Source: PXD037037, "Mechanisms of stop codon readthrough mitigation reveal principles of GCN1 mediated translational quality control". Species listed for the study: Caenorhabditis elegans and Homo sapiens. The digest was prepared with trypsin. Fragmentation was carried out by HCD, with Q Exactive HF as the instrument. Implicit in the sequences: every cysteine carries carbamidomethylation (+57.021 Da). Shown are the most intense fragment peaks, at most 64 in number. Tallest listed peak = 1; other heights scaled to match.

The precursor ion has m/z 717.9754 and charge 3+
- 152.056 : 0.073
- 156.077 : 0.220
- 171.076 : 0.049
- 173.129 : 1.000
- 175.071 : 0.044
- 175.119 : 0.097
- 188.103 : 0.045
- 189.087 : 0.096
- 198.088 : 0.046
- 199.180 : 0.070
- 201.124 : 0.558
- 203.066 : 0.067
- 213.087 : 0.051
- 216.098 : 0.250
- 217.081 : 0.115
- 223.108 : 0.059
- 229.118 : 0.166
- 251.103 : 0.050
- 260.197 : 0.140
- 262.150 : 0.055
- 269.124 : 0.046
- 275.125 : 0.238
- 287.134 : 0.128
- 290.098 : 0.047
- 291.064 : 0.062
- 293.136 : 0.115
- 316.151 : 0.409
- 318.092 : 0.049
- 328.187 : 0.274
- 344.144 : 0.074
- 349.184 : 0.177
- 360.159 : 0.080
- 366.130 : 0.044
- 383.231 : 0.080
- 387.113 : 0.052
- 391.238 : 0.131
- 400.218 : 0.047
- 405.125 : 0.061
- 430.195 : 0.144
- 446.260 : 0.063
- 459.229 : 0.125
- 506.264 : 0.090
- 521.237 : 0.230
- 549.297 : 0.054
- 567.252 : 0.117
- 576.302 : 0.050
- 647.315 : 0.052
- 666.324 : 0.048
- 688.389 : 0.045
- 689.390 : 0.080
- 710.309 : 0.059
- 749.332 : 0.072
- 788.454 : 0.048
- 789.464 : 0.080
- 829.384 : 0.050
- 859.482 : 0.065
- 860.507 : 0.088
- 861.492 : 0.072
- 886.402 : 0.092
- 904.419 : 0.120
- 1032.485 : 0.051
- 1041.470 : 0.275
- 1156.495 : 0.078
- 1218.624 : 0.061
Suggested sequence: SLDLDSDSYDPDYVHHHH, probability 0.99
Chemical formula: C93H126N26O34 | Error: +5.3 ppm | Intensity explained: 55% | Bonds covered: 10 of 17 | Protein's organism: Caenorhabditis elegans | Peptide ends: one end was not made by the enzyme
Peak assignments: y1 156.077; y2 293.136; y3 430.195; y4 567.252; y5 666.324; y6 829.384; y8 1041.470; y8++ 521.237; y9 1156.495; b2 201.124; b3 316.151; y2-H2O 275.125; a2 173.129; int(DS-CO) 175.071; int(DS) 203.066; int(DP) 213.087; int(SY-CO) 223.108; int(LD) 229.118; int(SY) 251.103; int(SDS) 290.098; int(DSD) 318.092; int(DLD) 344.144; int(DSY) 366.130; int(DSDS) 405.125